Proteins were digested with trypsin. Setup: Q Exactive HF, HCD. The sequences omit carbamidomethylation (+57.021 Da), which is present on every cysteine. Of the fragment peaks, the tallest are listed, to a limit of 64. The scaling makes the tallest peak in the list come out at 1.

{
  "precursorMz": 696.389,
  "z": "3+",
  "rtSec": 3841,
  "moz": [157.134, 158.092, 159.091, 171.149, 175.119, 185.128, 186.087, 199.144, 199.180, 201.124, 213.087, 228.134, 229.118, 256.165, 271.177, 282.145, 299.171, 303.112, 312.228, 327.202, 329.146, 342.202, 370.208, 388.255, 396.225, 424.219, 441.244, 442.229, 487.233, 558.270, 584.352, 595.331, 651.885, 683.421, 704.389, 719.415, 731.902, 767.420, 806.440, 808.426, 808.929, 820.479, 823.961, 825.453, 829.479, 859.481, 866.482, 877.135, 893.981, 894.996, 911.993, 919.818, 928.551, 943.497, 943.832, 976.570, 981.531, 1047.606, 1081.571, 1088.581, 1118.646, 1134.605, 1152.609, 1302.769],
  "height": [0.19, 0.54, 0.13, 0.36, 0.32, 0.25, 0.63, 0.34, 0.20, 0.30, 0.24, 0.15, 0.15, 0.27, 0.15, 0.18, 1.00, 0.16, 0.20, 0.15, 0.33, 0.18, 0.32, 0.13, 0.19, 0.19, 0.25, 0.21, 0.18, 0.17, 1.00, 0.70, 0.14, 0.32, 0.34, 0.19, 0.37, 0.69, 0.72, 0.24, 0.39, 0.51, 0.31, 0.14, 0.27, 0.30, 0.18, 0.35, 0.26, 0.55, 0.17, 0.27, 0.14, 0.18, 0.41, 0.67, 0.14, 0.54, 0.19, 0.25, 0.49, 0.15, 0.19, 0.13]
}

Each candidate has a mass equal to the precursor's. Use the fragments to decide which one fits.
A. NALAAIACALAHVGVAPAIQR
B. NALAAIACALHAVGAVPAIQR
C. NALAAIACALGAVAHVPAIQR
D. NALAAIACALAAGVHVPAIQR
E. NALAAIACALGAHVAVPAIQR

Option: D; peptide: NALAAIACALAAGVHVPAIQR. Totals of matched b and y ions: 15 for A, 15 for B, 16 for C, 18 for D and 15 for E.

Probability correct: 99%
Labelled peaks: 157.134 -> int(AL-CO); 158.092 -> a2; 175.119 -> y1; 185.128 -> int(AL); 186.087 -> b2; 228.134 -> int(AGV); 256.165 -> int(ALA); 271.177 -> a3; 282.145 -> b3-NH3; 299.171 -> b3; 303.112 -> int(ACA); 327.202 -> int(ALAA); 370.208 -> b4; 424.219 -> b5-NH3; 441.244 -> b5; 584.352 -> y5; 651.885 -> y13++; 683.421 -> y6; 731.902 -> y14++; 767.420 -> y15++; 820.479 -> y7; 823.961 -> y16++; 859.481 -> y17++; 894.996 -> y18++; 976.570 -> y9; 1047.606 -> y10; 1118.646 -> y11; 1302.769 -> y13